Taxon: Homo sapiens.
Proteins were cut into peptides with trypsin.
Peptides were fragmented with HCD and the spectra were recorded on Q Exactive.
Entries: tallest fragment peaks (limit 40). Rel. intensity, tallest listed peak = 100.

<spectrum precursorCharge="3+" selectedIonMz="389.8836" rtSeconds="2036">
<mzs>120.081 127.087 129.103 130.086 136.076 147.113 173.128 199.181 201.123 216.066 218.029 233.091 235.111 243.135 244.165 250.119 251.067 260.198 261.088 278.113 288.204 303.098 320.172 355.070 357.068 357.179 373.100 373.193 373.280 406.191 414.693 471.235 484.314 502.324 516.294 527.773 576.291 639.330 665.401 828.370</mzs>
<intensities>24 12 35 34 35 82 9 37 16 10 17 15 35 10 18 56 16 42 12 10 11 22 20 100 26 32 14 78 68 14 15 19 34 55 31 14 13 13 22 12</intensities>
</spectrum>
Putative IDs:
1. LLLDHQC[Carbamidomethyl]LR [90%]
Chemical formula: C50H86N16O14S
Calculated mass: 1166.6230 Da
Precursor mass error: +5.1 ppm
Share of listed intensity explained: 14%
Bonds covered: 6 of 8
Protein: Homocysteine-responsive endoplasmic reticulum-resident ubiquitin-like domain member 1 protein (HERPUD1, Q15011)
Position in protein: 62-70
Order taken from the database: Q6-C7, L8-R9
Peaks accounted for:
* 288.204 = y2
* 576.291 = y4
* 357.179 = y5^2
* 828.370 = y6
* 414.693 = y6^2
* 471.235 = y7^2
* 527.773 = y8^2
* 199.181 = a2